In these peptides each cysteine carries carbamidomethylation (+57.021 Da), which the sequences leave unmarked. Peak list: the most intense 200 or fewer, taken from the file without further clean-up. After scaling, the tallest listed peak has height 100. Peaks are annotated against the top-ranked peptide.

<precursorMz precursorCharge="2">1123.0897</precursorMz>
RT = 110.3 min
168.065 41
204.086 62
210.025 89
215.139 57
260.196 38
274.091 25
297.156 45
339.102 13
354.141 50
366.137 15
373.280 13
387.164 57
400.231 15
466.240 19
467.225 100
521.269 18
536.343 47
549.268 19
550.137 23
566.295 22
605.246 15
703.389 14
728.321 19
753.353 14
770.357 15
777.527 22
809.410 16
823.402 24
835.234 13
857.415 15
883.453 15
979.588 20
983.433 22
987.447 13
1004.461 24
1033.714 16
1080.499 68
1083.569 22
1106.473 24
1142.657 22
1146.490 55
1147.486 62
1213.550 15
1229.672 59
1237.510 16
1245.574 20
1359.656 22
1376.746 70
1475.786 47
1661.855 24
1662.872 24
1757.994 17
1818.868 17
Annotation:
y2 +IK	260.20
y3 +I	373.28
y4 +Y	536.34
y6 +KI	777.53
y8 +SD	979.59
y9 +Y	1142.66
y10 +S	1229.67
y11 +F	1376.75
y12 +V	1475.79
y14 +DA	1661.86
b8	770.36
b5-H2O	467.23
b6-H2O	566.30
b8-NH3	753.35
a2	215.14
y14 13C	1662.87
Sequences that fit:
1. ELANGVDAVFSYSDKIYIIK 99%
Molecular formula: C104H161N23O32 | Theoretical neutral mass: 2244.1678 Da | Precursor mass error: -1.3 ppm | Share of listed intensity explained: 36% | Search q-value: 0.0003 | Protein match: Hemopexin (hpxb, A0A1S3MVQ2) | Protein positions: 297-316

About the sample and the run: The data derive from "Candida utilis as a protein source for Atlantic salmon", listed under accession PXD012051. The analysed material came from Salmo salar. Experimental condition: material: blood plasma. Proteolysis was carried out with trypsin. Instrument: Q Exactive.